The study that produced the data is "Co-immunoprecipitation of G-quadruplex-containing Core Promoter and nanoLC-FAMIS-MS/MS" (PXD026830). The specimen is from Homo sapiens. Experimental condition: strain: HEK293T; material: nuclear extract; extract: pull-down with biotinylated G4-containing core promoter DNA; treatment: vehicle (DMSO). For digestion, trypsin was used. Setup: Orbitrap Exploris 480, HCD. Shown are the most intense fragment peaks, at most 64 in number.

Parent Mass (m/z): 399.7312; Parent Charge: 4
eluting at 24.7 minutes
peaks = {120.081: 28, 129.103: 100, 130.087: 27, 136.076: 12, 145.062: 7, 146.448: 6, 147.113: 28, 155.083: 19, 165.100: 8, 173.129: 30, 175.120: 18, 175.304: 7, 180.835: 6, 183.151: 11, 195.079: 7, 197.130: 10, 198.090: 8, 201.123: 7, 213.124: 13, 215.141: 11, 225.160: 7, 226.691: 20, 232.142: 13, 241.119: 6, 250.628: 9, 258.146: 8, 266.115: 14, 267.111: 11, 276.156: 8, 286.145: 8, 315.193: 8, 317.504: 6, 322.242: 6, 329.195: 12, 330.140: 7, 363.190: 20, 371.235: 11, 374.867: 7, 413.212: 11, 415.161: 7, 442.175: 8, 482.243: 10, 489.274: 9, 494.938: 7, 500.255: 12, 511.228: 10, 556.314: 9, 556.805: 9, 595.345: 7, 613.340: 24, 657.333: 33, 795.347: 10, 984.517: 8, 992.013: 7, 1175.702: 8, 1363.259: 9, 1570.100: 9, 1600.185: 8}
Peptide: LKEIKEELLHSEK
Chance of being right: 99%
Theoretical neutral mass: 1594.8930 Da | Precursor error: +1.7 ppm | Source protein: Probable ATP-dependent RNA helicase DDX56 (DDX56, Q9NY93) | Observed mass: 1594.896 Da
Fragment assignments:
129.103  y1-H2O
130.087  y1-NH3
147.113  y1
225.160  b2-NH3
250.628  y4^2
258.146  y2-H2O
276.156  y2
363.190  y3
371.235  b3
482.243  y4-H2O
494.938  y12^3
500.255  y4
556.805  y9^2
613.340  y5
984.517  y8